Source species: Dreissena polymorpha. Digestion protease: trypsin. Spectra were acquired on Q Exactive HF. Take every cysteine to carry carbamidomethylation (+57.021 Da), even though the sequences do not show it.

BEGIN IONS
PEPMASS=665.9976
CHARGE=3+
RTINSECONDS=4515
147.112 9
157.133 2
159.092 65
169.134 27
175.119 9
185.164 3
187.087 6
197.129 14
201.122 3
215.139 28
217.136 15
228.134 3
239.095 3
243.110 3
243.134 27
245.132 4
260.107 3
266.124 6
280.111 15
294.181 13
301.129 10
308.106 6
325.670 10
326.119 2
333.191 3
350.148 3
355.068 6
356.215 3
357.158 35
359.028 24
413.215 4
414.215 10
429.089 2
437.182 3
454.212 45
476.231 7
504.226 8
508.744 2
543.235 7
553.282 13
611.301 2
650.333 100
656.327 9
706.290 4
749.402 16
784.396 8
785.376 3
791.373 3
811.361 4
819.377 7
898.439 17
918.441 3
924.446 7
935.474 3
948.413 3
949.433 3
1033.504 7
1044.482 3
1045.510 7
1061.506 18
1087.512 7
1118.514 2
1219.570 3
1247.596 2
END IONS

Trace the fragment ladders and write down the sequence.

Precursor m/z 665.9976 at 3+ works out to 1994.971 Da neutral mass.

The y series goes from the C-terminus, and its starting value is water plus a proton (19.018):
y1 147.112: +128.094 = K
y2 294.181: +147.069 = F
y3 454.212: +160.031 = C(+57.02)
y4 553.282: +99.070 = V
y5 650.333: +97.051 = P
y6 749.402: +99.069 = V
y7 935.474: +186.072 = W
MH+ exceeds the last y ion by 1060.50, corresponding to a stretch that the mass alone does not identify

Starting from a proton (1.007), the b series reads from the N-terminus:
b2 243.134: +242.127 = maybe E + L/I, or K + N; order not shown
b3 356.215: +113.081 = L/I
b(n) 784.396: +428.181 = a stretch that the mass alone does not identify
b(n) 898.439: +114.043 = N
b(n) 1061.506: +163.067 = Y
b(n) 1247.596: +186.090 = W

Putting the steps together: [gap 242.127]L[gap 428.181]NYWVPVCFK. This is not a full sequence. Leu and Ile weigh the same, so both are written L.

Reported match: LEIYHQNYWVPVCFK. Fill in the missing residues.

Gap 242.127 -> LE (242.127)
Gap 428.181 -> YHQ (428.181)
Peptide mass: 1994.971 Da (calculated).

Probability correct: 99%
Assignments: y5 (650.333); immonium W (159.092); y3 (454.212); internal-PVC (357.158); a2 (215.139); internal-VP-CO (169.134); b2 (243.134); b8 (1061.506); b7 (898.439); y6 (749.402); internal-CF-CO (280.111); internal-VP (197.129); y2 (294.181); y4 (553.282); y5++ (325.670); internal-YH (301.129); internal-IYH (414.215); y1 (147.112); b6 (784.396); internal-PVCF (504.226); a8 (1033.504); internal-CF (308.106); internal-HQ (266.124); internal-VC (260.107); internal-QN (243.110); y7 (935.474); internal-YW (350.148); b8-NH3 (1044.482); y3-NH3 (437.182); b3 (356.215); b9 (1247.596)